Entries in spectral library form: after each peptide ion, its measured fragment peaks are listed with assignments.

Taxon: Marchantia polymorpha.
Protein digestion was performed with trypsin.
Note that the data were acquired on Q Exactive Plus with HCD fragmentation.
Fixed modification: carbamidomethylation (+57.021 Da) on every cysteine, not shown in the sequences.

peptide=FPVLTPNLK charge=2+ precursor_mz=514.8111
101.071   102;
102.055   55;
110.071   113;
120.081   778 imm. F;
129.066   63;
129.102   286 y1-H2O;
130.065   46;
130.086   204 y1-NH3;
136.075   93;
145.097   196;
147.112   361 y1;
157.133   58;
159.091   220;
169.133   979 int. PV-CO;
171.077   48;
173.092   71;
173.128   999;
175.119   77;
183.148   103;
185.164   79 int. VL-CO;
189.086   46;
197.128   975 int. PV;
201.123   269;
205.097   113;
211.144   97;
212.102   107 int. PN;
213.159   70 int. VL;
217.081   89;
217.133   435 a2;
245.128   391 b2;
246.181   73;
260.196   67 y2;
274.119   45;
310.211   321 int. PVL;
317.218   67;
318.180   309;
325.186   90 int. PNL;
332.107   89;
344.197   125 b3;
430.302   58;
441.275   907 y8^2+;
448.763   57;
454.265   58 y4-NH3;
457.767   181;
471.291   665 y4;
488.319   52;
539.315   49;
567.360   69;
572.339   419 y5;
617.362   63;
621.286   48;
625.309   50;
667.410   121 y6-H2O;
671.816   63;
685.422   843 y6;
696.406   72;
718.407   340;
772.384   63;
784.490   632 y7;
817.475   170;
825.444   126;
881.540   169 y8;
914.526   69;
1011.525   52
Assignment confidence: 0.99

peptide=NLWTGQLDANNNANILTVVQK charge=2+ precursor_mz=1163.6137
101.013   87;
101.071   87 imm. Q;
118.547   84;
120.081   73;
129.102   132 y1-H2O;
130.065   87;
130.086   95 y1-NH3;
147.113   217 y1;
159.091   849 imm. W;
175.119   97;
183.112   116;
200.138   463 a2;
228.133   559 b2;
243.107   149;
257.159   153 y2-H2O;
258.143   302 y2-NH3;
275.171   401 y2;
287.133   146 int. TGQ;
288.133   184 int. WT;
374.149   88;
374.239   999 y3;
414.213   730 b3;
473.213   129 int. WTGQ;
473.309   511 y4;
498.233   108 b4-NH3;
515.255   396 b4;
554.273   100 b5-H2O;
555.268   90;
568.279   80;
574.354   748 y5;
665.296   75;
683.303   148 b6-NH3;
687.438   743 y6;
700.335   241 b6;
706.827   86;
795.416   90 b7-H2O;
796.396   115 b7-NH3;
800.517   141 y7;
813.422   232 b7;
914.568   317 y8;
928.434   86;
948.478   85 y18-NH3^2+;
957.011   98 y18^2+;
964.454   77;
985.593   167 y9;
1041.515   172 y19-NH3^2+;
1050.041   242 y19^2+;
1065.309   88;
1099.635   178 y10;
1105.499   84;
1213.687   348 y11;
1310.691   104 y12-NH3;
1327.732   501 y12;
1398.761   323 y13;
1496.756   75 y14-NH3;
1509.672   94 b14-NH3;
1513.794   775 y14;
1514.770   191;
1626.875   464 y15;
1737.913   101 y16-NH3;
1794.885   123;
1811.955   435 y17;
1812.911   179;
1912.977   267 y18
Assignment confidence: 0.99

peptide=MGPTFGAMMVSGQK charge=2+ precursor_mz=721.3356
100.937   56;
104.053   163 imm. M;
117.279   35;
120.081   76 imm. F;
127.087   81 int. GP-CO;
129.102   143 y1-H2O;
130.086   64 y1-NH3;
147.113   125 y1;
155.081   96 int. GP;
171.112   276 int. PT-CO;
181.097   189 int. PT-H2O;
189.069   69 b2;
199.107   244 int. PT;
211.107   38;
216.134   49;
221.127   48;
228.135   60;
231.112   42;
238.118   237 int. GPT-H2O;
246.126   38;
256.129   174 int. GPT;
258.145   43 y2-NH3;
260.106   38 int. GAM;
275.170   38 y2;
286.121   113 b3;
291.116   33;
328.165   59;
332.193   134 y3;
357.189   37;
359.171   61 a4;
369.158   198 b4-H2O;
375.201   42;
385.185   51;
387.165   65 b4;
403.197   56 int. GPTF;
419.224   379 y4;
458.239   52;
462.217   37;
471.202   66;
488.230   40;
489.217   45;
490.215   77;
506.242   60;
516.227   151 b5-H2O;
518.292   184 y5;
569.771   93 y11-H2O^2+;
618.798   37;
627.303   270 y12^2+;
644.283   36 b7-H2O;
649.332   180 y6;
655.810   35 y13^2+;
656.313   40 y13^2+ M+1;
780.371   265 y7;
851.409   195 y8;
891.400   34 y9-NH3;
908.431   999 y9;
1055.499   601 y10;
1057.486   46;
1156.542   269 y11;
1158.534   35;
1166.521   79;
1253.573   44;
1310.622   71 y13;
1311.601   56
Assignment confidence: 0.99

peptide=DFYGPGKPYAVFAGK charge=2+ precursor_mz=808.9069
120.081   457 imm. F;
129.102   583 y1-H2O;
130.086   132 y1-NH3;
136.076   758 imm. Y;
147.113   298 y1;
155.081   84 int. GP;
159.091   196;
175.119   166;
186.087   158;
186.124   246 y2-H2O;
204.134   688 y2;
235.107   511 a2;
263.102   497 b2;
275.171   511 y3;
280.111   220;
283.176   549 int. PGK;
299.171   191;
308.106   177;
322.187   108;
340.197   298 int. GPGK;
396.155   92;
422.239   497 y4;
426.164   115 b3;
431.231   83 int. PYAV;
483.185   122 b4;
503.261   109;
521.308   122 y5;
550.281   193;
567.818   418 y11^2+;
596.329   718 y12^2+;
671.353   94;
677.860   624 y13^2+;
713.397   152;
739.262   110;
751.395   227 y14^2+;
765.365   104;
770.422   185;
799.904   121 parent-H2O^2+;
824.425   264;
852.460   999 y8;
879.411   93;
895.468   180;
898.451   108;
902.325   107;
917.491   81;
933.489   82;
939.466   80;
985.491   83;
988.525   103;
1001.395   199;
1037.578   118 y10;
1096.507   116 b10;
1132.556   99;
1134.631   392 y11;
1155.577   86;
1191.657   379 y12;
1192.686   82;
1195.577   247 b11;
1203.602   116;
1209.561   98;
1318.641   115;
1342.650   104 b12;
1354.711   87 y13;
1413.688   98 b13
Assignment confidence: 0.99

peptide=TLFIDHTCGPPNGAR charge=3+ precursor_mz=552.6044
101.071   127;
102.055   62;
110.071   116 imm. H;
116.070   127;
120.081   308 imm. F;
129.102   200;
130.086   87;
132.077   53;
136.075   159;
141.102   57;
143.081   68;
143.117   94;
147.112   169;
161.091   107;
171.112   59;
174.054   118;
175.118   135 y1;
185.164   110;
187.070   38;
187.143   999 a2;
189.086   74;
199.180   172;
201.124   44;
215.138   247 b2;
227.175   100;
233.164   106;
243.108   75 int. NGA;
253.092   73 int. DH;
258.143   51;
268.128   58;
341.216   39;
346.206   55;
411.257   39;
417.244   69;
469.137   66;
485.247   54;
514.272   76 y5;
524.737   105 y10-H2O^2+;
533.745   190 y10^2+;
547.554   41;
564.313   75;
582.253   55 y11-H2O^2+;
591.255   130 y11^2+;
611.322   68 y6;
635.350   372;
638.796   53 y12-H2O^2+;
647.808   95 y12^2+;
648.300   39;
668.345   110 y7;
685.329   43;
701.351   58;
702.357   68;
703.344   57;
712.329   124 y13-H2O^2+;
718.382   40;
721.334   431 y13^2+;
763.403   38;
782.381   64;
828.372   169 y8;
877.451   165;
878.435   58;
929.419   185 y9;
1066.477   60 y10;
1181.500   59 y11
Assignment confidence: 0.99